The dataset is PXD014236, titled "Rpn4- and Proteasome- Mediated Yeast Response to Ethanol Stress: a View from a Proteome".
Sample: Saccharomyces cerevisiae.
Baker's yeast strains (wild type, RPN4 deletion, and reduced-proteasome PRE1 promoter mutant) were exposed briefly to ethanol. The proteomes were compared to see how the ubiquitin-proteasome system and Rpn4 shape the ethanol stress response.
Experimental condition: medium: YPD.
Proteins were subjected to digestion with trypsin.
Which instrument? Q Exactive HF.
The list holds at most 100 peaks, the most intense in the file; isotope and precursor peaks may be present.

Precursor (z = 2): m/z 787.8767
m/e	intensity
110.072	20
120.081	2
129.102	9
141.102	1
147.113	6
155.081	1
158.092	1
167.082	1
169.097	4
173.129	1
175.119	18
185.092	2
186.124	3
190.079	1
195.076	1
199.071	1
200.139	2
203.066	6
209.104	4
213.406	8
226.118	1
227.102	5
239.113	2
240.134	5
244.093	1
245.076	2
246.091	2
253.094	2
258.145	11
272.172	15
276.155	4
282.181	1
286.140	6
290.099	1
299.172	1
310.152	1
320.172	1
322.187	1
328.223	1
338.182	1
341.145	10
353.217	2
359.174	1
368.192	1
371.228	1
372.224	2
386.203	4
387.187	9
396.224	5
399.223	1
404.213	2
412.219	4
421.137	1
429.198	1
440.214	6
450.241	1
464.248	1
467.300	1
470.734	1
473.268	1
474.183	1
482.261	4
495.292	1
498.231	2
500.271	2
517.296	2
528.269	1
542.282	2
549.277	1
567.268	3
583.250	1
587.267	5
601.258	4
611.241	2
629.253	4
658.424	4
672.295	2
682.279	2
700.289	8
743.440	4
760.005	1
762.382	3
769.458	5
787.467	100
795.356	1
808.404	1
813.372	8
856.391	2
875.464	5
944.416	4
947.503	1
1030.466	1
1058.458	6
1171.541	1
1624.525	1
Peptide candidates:
  SDSTTHALMNLQEK: very high
Calculated mass: 1573.7406 Da
Precursor mass error: -1.1 ppm
Measured neutral mass: 1573.739 Da
Cleavage: one end was not made by the enzyme
Peak labels:
  110.072 H immonium
  258.145 y2-H2O
  387.187 y3-NH3
  129.102 y1-H2O
  813.372 b8
  700.289 b7
  203.066 b2
  1058.458 b10
  147.113 y1
  875.464 y7
  601.258 a6
  629.253 b6
  276.155 y2
  944.416 b9
  386.203 y3-H2O
  762.382 y6
  404.213 y3
  672.295 a7
  611.241 b6-H2O
  517.296 y4
  500.271 y4-NH3
  682.279 b7-H2O
  542.282 y9^2
  359.174 internal LMN
  474.183 b5-H2O
  290.099 b3
  1171.541 b11
  795.356 b8-H2O
  310.152 internal THA
  322.187 internal HAL
  1030.466 a10